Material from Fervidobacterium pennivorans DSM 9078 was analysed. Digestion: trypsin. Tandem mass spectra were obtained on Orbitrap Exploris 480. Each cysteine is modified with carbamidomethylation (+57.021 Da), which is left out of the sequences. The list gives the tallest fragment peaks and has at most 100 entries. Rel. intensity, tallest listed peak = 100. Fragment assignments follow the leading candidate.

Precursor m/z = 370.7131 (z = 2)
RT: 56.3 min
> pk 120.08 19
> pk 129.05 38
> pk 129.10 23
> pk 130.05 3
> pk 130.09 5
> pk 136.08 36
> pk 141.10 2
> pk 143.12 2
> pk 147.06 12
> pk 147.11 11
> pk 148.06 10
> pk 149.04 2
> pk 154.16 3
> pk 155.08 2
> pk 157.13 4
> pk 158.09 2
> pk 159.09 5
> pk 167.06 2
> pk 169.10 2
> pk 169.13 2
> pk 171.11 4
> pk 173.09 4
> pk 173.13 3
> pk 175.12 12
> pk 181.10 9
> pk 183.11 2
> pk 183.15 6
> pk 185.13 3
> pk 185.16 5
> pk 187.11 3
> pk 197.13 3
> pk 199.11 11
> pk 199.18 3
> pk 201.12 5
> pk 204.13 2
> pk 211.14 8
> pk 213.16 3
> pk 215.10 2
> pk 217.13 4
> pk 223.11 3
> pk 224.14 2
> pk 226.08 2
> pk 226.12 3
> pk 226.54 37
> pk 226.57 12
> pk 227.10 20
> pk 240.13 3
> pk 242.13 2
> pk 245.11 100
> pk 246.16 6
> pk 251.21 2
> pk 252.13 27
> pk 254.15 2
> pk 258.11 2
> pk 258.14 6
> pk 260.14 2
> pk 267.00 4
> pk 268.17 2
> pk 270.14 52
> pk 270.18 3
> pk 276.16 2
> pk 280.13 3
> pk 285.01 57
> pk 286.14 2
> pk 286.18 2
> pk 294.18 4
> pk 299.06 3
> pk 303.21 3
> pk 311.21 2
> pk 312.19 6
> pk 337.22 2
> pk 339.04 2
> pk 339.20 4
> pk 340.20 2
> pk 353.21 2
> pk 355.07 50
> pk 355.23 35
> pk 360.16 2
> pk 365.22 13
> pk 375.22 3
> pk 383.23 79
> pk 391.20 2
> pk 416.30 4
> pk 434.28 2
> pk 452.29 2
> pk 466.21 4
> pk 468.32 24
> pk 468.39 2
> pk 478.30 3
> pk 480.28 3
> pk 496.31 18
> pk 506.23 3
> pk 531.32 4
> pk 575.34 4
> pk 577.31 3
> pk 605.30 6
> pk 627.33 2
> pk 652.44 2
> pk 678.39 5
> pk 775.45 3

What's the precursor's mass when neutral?
739.412 Da, from (m/z − 1.00728) × 2.

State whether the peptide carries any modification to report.
No modifications to list.

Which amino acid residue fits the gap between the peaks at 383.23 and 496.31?
gap=113.08; residue=leucine or isoleucine (L/I); residue mass=113.08

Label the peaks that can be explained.
130.05 y1-H2O; 148.06 y1; 183.15 a2; 211.14 b2; 227.10 y2-H2O; 245.11 y2; 252.13 int(PTA-H2O); 268.17 int(TAL-H2O); 270.14 int(PTA); 286.18 int(TAL); 294.18 b3-H2O; 312.19 b3; 355.23 a4; 365.22 b4-H2O; 383.23 b4; 468.32 a5; 478.30 b5-H2O; 480.28 int(PTALP); 496.31 b5

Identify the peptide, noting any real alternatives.
IPTALPE (98%)

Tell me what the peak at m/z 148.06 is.
Ion: y1. m/z: 148.06. Corresponds to the last residue (E), charge 1+.

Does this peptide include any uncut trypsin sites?
No, none.

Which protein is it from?
ABC-type dipeptide transport system, periplasmic component (Ferpe_0761, H9UBI5), residues 398 to 404.

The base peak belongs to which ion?
The ion y2 gives the peak at m/z 245.11; it corresponds to the last 2 residues (PE), charge 1+.